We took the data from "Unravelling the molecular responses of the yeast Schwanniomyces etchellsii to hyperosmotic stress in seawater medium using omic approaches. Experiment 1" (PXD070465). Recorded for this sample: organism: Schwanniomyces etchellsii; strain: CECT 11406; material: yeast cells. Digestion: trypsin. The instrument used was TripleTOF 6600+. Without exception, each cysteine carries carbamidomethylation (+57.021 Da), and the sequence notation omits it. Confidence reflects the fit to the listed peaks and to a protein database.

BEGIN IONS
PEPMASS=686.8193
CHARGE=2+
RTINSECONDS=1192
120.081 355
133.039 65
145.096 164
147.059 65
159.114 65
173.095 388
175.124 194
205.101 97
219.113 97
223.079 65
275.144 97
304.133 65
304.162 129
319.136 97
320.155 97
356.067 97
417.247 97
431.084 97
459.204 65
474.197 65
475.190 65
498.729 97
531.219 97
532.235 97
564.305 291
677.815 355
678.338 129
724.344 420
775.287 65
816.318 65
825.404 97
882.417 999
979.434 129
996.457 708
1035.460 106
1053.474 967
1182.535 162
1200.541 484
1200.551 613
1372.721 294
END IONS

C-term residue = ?
R, arginine.

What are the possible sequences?
TAFGNGTCFIER
Estimated confidence: secure

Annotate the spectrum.
- 304.162: y2
- 417.247: y3
- 564.305: y4
- 724.344: y5
- 825.404: y6
- 882.417: y7
- 996.457: y8
- 498.729: y8(2+)
- 1053.474: y9
- 1200.551: y10
- 173.095: b2
- 320.155: b3
- 979.434: y8-NH3
- 1035.460: y9-H2O
- 1182.535: y10-H2O
- 474.197: b5-NH3
- 531.219: b6-NH3
- 145.096: a2
- 677.815: precursor-H2O(2+)
- 219.113: int(AF)
- 120.081: immonium F

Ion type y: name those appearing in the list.
y2, y3, y4, y5, y6, y7, y8, y9 and y10.

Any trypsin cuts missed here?
None.

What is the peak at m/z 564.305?
Peak at m/z 564.305, assigned y4: the last 4 residues (FIER), charge 1+.

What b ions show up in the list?
b2 and b3.